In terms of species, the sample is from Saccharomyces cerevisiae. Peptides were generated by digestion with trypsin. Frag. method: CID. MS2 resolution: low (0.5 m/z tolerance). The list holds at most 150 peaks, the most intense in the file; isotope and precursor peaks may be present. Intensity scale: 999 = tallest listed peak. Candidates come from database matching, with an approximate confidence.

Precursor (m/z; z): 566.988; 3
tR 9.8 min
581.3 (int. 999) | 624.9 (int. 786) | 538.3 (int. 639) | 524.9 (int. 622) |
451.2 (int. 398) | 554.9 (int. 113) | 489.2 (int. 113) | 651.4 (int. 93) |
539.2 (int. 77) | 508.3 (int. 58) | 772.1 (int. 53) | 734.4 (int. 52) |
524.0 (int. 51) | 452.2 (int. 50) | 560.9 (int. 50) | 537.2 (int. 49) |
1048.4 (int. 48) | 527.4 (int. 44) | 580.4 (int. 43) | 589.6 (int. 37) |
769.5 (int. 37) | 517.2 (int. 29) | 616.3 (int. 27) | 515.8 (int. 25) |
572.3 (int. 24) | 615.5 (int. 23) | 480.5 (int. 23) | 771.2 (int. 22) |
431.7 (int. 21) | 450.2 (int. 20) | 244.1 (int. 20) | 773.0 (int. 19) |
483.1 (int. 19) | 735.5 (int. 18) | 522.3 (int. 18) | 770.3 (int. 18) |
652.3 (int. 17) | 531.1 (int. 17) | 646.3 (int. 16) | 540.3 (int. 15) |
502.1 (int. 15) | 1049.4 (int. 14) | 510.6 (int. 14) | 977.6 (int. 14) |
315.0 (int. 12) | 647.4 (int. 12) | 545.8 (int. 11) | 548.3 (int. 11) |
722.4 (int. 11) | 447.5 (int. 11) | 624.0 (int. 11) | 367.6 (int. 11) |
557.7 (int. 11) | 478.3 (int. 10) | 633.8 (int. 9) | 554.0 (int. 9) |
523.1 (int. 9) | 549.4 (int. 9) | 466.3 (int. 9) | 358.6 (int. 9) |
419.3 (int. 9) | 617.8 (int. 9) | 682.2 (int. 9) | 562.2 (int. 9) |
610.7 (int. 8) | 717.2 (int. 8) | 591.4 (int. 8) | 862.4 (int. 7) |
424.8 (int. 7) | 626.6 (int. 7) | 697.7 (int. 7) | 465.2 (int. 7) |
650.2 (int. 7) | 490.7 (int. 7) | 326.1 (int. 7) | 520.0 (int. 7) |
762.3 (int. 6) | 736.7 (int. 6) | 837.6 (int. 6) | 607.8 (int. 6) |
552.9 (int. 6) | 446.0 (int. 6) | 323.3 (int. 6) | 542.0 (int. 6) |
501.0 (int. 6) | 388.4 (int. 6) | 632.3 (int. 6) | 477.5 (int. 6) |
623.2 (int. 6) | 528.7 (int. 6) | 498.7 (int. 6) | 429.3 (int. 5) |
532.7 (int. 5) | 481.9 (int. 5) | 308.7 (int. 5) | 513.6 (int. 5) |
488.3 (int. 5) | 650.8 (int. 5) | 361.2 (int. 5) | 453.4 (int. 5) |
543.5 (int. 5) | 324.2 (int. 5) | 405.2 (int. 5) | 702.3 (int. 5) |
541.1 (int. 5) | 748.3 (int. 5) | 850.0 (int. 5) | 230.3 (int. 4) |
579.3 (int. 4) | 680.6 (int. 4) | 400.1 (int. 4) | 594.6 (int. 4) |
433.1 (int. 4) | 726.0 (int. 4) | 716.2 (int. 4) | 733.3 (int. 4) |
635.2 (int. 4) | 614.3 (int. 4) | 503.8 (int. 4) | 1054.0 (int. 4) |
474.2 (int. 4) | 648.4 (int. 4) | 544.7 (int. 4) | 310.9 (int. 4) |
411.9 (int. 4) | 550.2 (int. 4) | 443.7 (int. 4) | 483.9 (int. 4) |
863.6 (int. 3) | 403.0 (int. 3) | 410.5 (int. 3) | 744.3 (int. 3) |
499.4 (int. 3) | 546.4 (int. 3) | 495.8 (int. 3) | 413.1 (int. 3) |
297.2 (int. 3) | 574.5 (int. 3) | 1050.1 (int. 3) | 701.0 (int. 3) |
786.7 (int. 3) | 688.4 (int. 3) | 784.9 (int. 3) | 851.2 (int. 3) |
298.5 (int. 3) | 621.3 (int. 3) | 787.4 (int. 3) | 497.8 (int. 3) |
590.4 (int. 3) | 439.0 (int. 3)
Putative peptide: (itraq8)-NESVQDAISK(itraq8) [0.99]
Molecular formula: C58[13C]14H123N19[15N]2O25 | Theoretical neutral mass: 1697.9409 Da | Intensity explained: 74% | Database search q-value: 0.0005 | Taxon: Saccharomyces cerevisiae | Precursor neutral mass: 1697.942 Da | Order not shown by the fragments: N1-V4
Peak labels:
mz,ion
581.3,b8²⁺
624.9,b9²⁺
538.3,y2
524.9,b7²⁺
451.2,y1
489.2,b6²⁺
651.4,y3
539.2,y2 13C
734.4,b4
452.2,y1 13C
560.9,parent-H2O³⁺
1048.4,b7
515.8,b7-H2O²⁺
572.3,b8-H2O²⁺
431.7,b5²⁺
735.5,b4 13C
652.3,y3 13C
1049.4,b7 13C